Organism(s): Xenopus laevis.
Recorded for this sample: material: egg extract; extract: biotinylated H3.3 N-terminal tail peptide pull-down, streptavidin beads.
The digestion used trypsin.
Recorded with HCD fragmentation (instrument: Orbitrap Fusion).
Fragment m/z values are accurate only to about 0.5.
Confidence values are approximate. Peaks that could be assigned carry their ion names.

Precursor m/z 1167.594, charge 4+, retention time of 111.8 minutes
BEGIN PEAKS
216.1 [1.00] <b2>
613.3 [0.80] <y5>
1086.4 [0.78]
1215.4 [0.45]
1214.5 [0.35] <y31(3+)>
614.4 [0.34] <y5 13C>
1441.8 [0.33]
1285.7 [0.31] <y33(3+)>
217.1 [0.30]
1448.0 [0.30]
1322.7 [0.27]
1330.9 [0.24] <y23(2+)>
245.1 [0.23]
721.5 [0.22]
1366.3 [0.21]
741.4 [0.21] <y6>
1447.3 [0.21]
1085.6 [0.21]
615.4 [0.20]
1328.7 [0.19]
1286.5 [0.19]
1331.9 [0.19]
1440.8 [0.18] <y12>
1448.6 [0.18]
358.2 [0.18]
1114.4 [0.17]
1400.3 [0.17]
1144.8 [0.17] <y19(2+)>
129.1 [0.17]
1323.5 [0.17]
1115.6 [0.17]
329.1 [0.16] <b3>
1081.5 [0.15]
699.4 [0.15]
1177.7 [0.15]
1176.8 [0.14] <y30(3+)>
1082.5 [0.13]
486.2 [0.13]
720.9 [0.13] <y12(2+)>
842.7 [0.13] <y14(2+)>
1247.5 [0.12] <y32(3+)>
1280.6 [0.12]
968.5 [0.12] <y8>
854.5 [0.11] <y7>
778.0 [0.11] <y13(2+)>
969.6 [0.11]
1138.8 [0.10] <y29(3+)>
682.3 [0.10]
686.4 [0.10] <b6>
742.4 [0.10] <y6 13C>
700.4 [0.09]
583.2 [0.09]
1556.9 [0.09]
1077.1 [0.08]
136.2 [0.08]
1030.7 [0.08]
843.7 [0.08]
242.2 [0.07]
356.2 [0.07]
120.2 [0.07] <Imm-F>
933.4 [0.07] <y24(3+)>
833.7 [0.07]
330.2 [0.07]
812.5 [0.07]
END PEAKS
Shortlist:
- TNIPFLQNVLNNNQFLHGTVDTQFIDENPDLFNLKPVQNR (99%)
PTMs: none
Molecular formula: C209H320N58O64
Calculated mass: 4666.3568 Da
Share of listed intensity explained: 40%
Bonds covered: 18 of 39
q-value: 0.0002
Protein's organism: Xenopus laevis
Neutral mass: 4666.347 Da